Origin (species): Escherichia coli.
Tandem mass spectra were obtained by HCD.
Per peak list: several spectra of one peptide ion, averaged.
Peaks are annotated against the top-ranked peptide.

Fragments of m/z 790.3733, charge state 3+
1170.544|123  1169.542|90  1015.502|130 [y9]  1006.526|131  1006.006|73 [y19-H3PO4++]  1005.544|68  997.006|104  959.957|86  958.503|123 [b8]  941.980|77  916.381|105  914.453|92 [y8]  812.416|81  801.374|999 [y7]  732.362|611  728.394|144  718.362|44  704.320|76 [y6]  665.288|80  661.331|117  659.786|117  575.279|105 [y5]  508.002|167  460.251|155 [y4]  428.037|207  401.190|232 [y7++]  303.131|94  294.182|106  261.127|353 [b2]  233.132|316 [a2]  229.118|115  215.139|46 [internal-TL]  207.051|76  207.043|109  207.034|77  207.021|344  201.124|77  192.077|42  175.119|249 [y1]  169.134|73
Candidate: M(ox)IEADRLIS(ph)AGTTLPEDVADR
Conf.: moderate, 70%
Lower-ranked matches: M(ox)IEADRLISAGT(ph)TLPEDVADR, very low, 25%
Source protein: Holliday junction branch migration complex subunit RuvB (ruvB, P0A812); Taxon: Escherichia coli